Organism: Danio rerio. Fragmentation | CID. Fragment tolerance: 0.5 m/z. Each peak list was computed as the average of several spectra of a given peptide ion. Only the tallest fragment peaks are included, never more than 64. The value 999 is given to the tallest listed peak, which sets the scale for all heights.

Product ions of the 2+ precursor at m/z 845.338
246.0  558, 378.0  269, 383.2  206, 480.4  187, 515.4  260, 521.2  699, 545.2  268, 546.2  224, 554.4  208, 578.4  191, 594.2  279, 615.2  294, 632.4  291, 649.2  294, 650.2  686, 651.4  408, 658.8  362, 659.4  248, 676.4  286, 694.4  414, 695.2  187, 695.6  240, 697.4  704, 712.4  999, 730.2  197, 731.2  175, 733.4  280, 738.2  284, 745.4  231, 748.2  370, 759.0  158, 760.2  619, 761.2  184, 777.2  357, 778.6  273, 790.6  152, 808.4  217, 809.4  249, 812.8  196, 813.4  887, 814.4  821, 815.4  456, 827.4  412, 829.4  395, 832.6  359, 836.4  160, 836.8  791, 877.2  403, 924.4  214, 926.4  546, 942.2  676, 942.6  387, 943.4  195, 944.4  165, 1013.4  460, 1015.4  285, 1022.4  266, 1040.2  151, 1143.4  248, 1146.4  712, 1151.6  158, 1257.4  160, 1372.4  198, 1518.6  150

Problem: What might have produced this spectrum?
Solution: AVFDDEAEYEC[+57.0215]DAR (prob. 99%)

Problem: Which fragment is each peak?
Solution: 246.0 (y2), 521.2 (y4), 649.2 (a6), 650.2 (y5), 659.4 (b6-H2O), 730.2 (b7-H2O), 748.2 (b7), 760.2 (y12++), 813.4 (y6), 836.4 (prec-H2O++), 877.2 (b8), 924.4 (y7-H2O), 942.2 (y7), 1013.4 (y8), 1022.4 (b9-H2O), 1040.2 (b9), 1257.4 (y10), 1372.4 (y11)

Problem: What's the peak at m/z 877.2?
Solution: m/z 877.2 represents b8, namely the first 8 residues (AVFDDEAE), charge 1+.

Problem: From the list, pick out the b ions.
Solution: b7, b8 and b9.

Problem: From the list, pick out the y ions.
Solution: y2, y4, y5, y6, y7, y8, y10, y11 and y12.